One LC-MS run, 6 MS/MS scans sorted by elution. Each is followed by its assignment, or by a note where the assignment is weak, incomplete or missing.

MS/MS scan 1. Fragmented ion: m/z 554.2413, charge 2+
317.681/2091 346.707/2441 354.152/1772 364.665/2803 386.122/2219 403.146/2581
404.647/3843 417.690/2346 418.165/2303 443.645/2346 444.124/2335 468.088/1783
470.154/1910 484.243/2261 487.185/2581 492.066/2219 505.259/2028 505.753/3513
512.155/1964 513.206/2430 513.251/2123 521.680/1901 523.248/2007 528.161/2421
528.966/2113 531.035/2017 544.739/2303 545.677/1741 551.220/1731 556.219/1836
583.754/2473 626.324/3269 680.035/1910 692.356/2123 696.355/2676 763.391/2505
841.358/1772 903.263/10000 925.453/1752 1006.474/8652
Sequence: T[Phospho]YAGGTASATK
Assignment confidence: toss-up, 40%
Other possibilities: TY[Phospho]AGGTASATK, long shot, 20%
These differ only in where the modification sits.
Explained peaks (top candidate):
763.391,y9
692.356,y8
505.259,parent-H3PO4^2
512.155,b5-H2O

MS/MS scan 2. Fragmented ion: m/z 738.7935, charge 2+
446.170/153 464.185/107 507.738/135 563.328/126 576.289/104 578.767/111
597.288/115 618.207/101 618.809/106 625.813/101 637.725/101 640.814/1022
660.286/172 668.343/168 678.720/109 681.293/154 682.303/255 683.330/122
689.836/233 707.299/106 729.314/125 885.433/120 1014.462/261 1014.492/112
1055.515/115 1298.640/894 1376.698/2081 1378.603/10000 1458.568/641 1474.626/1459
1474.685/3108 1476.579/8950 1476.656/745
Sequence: S[Phospho]RS[Phospho]TTAHSWQR
Assignment confidence: toss-up, 45%
Other possibilities: S[Phospho]RST[Phospho]TAHSWQR, toss-up, 40%
These differ only in where the modification sits.
Organism: Homo sapiens
Explained peaks (top candidate):
1476.579,parent
885.433,y7
1055.515,y9-H3PO4
576.289,y4

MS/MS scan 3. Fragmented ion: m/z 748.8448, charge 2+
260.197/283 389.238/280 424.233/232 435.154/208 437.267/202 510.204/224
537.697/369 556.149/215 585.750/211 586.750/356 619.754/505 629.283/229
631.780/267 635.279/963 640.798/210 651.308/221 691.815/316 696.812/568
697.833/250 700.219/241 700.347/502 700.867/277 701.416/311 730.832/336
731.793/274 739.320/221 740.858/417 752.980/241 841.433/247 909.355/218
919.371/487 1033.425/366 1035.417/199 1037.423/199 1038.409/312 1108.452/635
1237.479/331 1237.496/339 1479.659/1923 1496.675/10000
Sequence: NIVHNY[Phospho]SEAEIK
Assignment confidence: near certain, 98%
Other possibilities: none close
Mods: phosphorylation on Y6; Order not fixed by the main ion series: Y6-E8, I11-K12
Explained peaks:
1496.675,parent
635.279,y10^2
1108.452,b9
919.371,y7
1033.425,y8
1237.496,b10
691.815,y11^2
260.197,y2
389.238,y3
510.204,b8-H2O^2
585.750,y9^2
1037.423,b8

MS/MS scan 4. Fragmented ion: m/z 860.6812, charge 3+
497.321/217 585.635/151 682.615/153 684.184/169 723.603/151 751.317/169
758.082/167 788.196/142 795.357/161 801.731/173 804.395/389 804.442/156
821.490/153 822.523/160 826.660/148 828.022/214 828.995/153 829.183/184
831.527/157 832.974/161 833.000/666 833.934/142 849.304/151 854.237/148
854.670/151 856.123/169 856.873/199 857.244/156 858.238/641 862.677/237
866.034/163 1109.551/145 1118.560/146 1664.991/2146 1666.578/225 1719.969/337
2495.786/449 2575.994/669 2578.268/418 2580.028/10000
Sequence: RLPALSHS[Phospho]EGEEDEDEEEDEGK
Assignment confidence: long shot, 30%
Other possibilities: RLPALS[Phospho]HSEGEEDEDEEEDEGK, long shot, 25%
These differ only in where the modification sits.
Explained peaks (top candidate):
2580.028,parent
828.022,parent-H3PO4^3
751.317,b13^2
854.670,parent-H2O^3

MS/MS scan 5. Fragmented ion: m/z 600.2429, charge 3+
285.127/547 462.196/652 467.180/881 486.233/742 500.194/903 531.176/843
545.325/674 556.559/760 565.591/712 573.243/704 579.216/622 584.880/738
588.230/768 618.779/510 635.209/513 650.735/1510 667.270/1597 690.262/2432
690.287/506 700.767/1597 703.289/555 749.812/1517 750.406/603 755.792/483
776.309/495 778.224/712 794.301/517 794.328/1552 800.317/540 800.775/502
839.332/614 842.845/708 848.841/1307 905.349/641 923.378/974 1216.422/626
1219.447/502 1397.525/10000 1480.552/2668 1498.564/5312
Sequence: NSVTPDMMEEM[Oxidation]Y[Phospho]KK
Assignment confidence: very likely, 90%
Other possibilities: none close
Mods: oxidation on M11 and phosphorylation on Y12; Organism: Homo sapiens; Order not fixed by the main ion series: S2-V3, D6-E9, E10-K14
Explained peaks:
1397.525,y10
1498.564,y11
1480.552,y11-H2O
690.262,y10-H2O^2
794.328,y5
650.735,y9^2
500.194,y11^3
842.845,y13^2
905.349,y6-H2O
776.309,y5-H2O

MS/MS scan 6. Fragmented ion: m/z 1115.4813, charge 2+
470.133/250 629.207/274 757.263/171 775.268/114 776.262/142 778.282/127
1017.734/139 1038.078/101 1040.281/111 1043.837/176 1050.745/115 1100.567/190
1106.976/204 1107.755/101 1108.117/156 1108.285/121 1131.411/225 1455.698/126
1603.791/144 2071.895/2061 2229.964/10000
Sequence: SAPY[Phospho]EFPEESPIEQLEER
Assignment confidence: toss-up, 60%
Other possibilities: none close
Explained peaks:
2229.964,parent
2071.895,y16
1106.976,parent-NH3^2
1100.567,y9
757.263,b6-H2O
1455.698,y12
775.268,b6

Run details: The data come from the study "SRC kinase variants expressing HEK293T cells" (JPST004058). Material from Homo sapiens was analysed. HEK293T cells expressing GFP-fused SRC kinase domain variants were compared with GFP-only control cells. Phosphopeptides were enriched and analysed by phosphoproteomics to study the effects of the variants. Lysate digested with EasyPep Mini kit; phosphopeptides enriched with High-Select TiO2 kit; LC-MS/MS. Protease for the digest: trypsin.